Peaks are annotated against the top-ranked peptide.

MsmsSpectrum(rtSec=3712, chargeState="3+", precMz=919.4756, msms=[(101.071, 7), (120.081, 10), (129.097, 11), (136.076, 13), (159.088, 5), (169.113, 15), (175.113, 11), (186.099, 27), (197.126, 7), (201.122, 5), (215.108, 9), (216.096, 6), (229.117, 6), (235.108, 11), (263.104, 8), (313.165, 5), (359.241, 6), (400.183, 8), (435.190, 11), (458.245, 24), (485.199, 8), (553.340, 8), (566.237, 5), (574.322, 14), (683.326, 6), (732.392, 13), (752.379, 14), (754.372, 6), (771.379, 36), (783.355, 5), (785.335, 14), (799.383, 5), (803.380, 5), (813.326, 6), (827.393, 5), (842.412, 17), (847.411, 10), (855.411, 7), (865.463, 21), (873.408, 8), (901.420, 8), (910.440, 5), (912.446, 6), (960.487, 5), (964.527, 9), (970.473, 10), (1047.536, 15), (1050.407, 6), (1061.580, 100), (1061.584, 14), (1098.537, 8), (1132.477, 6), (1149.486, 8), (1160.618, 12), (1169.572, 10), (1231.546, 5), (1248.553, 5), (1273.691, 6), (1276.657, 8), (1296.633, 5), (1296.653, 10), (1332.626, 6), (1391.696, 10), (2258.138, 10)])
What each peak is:
| m/z | ion |
|---|---|
| 574.322 | y5 |
| 732.392 | y7 +GT |
| 847.411 | y8 +D |
| 960.487 | y9 +L |
| 1047.536 | y10 +S |
| 1160.618 | y11 +L |
| 1273.691 | y12 +L |
| 2258.138 | y21 |
| 400.183 | b4 |
| 842.412 | b8 |
| 970.473 | b9 +Q |
| 1296.653 | b25-18^2 |
| 101.071 | imm. Q |
Putative peptide: ANVDVTNQQAVDDLLLSLDGTPN(deam)KSK
Probability correct: 50%
Other possibilities: another sequence or form, probability 50%

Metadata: Proteins were cut into peptides with trypsin.